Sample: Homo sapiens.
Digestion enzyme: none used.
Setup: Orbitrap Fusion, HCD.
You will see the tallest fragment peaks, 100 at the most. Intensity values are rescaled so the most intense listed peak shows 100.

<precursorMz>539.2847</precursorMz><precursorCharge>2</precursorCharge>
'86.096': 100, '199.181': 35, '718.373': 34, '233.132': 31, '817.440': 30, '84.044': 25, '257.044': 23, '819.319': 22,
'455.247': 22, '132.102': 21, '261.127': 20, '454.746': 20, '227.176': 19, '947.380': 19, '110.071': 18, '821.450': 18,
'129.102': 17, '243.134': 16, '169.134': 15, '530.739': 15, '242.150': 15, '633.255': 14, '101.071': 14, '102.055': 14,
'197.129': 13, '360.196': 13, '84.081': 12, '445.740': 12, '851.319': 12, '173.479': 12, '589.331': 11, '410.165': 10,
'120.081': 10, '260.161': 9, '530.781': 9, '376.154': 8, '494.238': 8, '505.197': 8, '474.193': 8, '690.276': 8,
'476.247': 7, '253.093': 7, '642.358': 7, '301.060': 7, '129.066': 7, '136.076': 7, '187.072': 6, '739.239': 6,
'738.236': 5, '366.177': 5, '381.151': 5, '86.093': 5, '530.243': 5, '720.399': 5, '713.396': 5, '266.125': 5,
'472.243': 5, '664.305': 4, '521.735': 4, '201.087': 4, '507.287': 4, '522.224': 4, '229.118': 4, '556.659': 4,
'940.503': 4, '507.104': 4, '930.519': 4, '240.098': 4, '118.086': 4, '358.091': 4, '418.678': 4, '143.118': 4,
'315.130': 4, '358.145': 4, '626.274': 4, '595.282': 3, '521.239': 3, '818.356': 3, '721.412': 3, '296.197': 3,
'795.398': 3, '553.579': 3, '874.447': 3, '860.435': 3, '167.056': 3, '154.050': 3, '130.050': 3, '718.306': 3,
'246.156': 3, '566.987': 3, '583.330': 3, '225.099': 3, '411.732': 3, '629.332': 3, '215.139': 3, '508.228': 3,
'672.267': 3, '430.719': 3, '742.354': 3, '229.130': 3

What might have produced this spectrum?
M[Oxidation]LVEITERA (confidence 99%)

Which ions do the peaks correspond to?
84.044	imm E-H2O
86.096	imm L/I
102.055	imm E
197.129	b2-CH4SO
229.130	y2-NH3
233.132	a2
246.156	y2
261.127	b2
296.197	b3-CH4SO
360.196	b3
476.247	y4
507.287	precursor-CH4SO^2+
589.331	y5
718.373	y6
817.440	y7
930.519	y8

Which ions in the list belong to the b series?
b2 and b3.

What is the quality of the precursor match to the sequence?
m/z (calc) = 539.2841; error = +1.2 ppm.

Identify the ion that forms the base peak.
Identity of m/z 86.096: imm L/I - the immonium ion of leucine or isoleucine.